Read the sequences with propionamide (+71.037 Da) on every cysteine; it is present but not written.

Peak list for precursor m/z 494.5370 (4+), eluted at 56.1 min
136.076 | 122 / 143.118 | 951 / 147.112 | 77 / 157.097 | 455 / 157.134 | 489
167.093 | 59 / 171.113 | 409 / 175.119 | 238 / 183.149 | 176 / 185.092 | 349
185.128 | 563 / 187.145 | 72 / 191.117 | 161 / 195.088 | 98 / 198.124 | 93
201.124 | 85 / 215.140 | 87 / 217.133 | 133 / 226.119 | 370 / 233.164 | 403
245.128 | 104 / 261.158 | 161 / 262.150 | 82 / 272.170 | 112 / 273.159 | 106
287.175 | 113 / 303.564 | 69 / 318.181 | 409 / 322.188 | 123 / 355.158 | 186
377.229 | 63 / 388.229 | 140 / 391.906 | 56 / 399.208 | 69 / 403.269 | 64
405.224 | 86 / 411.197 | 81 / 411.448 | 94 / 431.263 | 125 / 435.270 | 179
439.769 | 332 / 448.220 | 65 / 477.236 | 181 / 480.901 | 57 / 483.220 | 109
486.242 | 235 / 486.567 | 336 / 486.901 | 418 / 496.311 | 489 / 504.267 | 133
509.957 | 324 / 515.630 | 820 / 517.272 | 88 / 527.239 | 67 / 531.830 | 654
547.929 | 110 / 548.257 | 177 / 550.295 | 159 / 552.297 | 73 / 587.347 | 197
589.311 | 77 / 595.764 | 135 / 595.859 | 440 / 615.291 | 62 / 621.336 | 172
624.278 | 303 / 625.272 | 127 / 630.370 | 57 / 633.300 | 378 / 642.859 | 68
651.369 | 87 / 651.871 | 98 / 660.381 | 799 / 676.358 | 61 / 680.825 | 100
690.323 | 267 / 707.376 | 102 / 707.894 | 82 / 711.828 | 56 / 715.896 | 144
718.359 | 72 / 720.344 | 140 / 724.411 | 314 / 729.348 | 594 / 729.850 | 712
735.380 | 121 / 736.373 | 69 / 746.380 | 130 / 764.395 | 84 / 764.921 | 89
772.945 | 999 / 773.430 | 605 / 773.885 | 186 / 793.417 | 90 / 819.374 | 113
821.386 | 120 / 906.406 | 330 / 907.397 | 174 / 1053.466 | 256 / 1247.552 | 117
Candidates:
  AVFLPQEQALSILHRPR [99%]
Elemental formula: C90H147N27O23
Calculated mass: 1974.1163 Da
Bond coverage: 11 of 16
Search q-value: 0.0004
Protein's organism: Bos taurus
Annotation: 175.119 [y1] | 272.170 [y2] | 439.769 [y7++] | 496.311 [y8++] | 531.830 [y9++] | 595.859 [y10++] | 660.381 [y11++] | 724.411 [y12++] | 515.630 [y13+++] | 171.113 [b2] | 318.181 [b3] | 431.263 [b4] | 587.347 [y10-NH3++] | 651.369 [y11-H2O++] | 651.871 [y11-NH3++] | 715.896 [y12-NH3++] | 143.118 [a2] | 403.269 [a4] | 355.158 [internal-PQE] | 483.220 [internal-PQEQ]

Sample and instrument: Source organism: Bos taurus. The sample: strain: German Holstein; material: kidney cortex and medulla; medium: total mixed ration, 15% crude protein. The protein sample was treated with trypsin for digestion. Which instrument? Q Exactive HF.